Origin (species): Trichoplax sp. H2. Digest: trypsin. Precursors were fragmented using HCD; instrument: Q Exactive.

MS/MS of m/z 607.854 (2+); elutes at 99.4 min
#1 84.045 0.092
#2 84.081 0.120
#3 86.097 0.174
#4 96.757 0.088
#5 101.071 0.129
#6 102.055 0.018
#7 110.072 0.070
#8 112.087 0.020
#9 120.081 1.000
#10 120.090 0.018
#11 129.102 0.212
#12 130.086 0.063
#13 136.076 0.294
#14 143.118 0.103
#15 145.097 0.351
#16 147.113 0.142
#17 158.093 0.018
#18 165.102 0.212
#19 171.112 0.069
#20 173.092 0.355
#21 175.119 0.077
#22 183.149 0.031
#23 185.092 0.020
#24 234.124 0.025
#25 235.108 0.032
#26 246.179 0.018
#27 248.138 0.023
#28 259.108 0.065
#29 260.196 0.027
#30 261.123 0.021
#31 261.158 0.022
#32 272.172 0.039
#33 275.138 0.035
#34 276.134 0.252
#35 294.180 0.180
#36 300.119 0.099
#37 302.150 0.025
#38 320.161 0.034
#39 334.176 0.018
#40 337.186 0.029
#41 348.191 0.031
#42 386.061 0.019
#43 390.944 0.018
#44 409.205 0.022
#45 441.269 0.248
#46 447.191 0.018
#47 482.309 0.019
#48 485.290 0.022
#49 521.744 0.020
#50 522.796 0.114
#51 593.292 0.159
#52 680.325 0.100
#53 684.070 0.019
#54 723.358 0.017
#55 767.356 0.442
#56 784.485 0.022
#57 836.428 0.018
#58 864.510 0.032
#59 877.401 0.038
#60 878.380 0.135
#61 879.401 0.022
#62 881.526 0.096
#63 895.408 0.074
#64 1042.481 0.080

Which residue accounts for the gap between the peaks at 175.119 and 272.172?
Delta = 97.053; match: proline (P) (residue mass 97.053).

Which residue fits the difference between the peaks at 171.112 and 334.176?
The residue mass of tyrosine (Y) is 163.063, which matches the gap of 163.064.

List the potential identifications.
AVYPSIVGRPR - 0.99

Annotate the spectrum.
86.097 -> imm L/I, 112.087 -> imm R-17, 136.076 -> imm Y, 143.118 -> a2, 158.093 -> y1-17, 171.112 -> b2, 175.119 -> y1, 272.172 -> y2, 334.176 -> b3, 441.269 -> y8^2+, 485.290 -> y4, 522.796 -> y9^2+, 784.485 -> y7, 864.510 -> y8-17, 881.526 -> y8

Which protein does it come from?
Non-muscle actin 6.2 (TRIADDRAFT_63375, B3S5E4, Trichoplax adhaerens), residues 30 to 40.

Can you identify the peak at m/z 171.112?
The peak at m/z 171.112 comes from b2, that is, the first 2 residues (AV), charge 1+.

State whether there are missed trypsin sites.
The peptide contains none.